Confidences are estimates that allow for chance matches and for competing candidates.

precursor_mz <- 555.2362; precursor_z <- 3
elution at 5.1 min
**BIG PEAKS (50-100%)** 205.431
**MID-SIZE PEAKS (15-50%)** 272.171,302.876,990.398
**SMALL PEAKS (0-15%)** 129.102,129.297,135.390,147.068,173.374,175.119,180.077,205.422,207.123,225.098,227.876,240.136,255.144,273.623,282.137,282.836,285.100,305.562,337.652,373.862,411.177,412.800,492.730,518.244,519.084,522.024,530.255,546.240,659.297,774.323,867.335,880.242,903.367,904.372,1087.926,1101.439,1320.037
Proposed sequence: HSSPHQSEDEEEPR
Confidence: near certain
Chemical formula: C66H98N22O29; Cleavages seen: 9 of 13; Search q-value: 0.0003; Protein match: Glycogen [starch] synthase, muscle (Gys1, Q9Z1E4); Species: Mus musculus; Neutral mass: 1662.687 Da; Residues whose order the peaks leave open: H1-S2, S3-H5
Matched peaks:
175.119: y(1)
225.098: b(2)
255.144: y(2)-NH3
272.171: y(2)
273.623: b(5)^2
337.652: b(6)^2
518.244: a(5)
530.255: y(4)
546.240: b(5)
659.297: y(5)
774.323: y(6)
903.367: y(7)
990.398: y(8)
1101.439: y(9)-NH3

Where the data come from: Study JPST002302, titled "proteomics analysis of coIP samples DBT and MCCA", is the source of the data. The sample was taken from Mus musculus. Conditions of this sample: genotype: wild type; treatment: IgG control pull-down. The proteins had been digested by trypsin. Note that the data were acquired on Q Exactive with HCD fragmentation.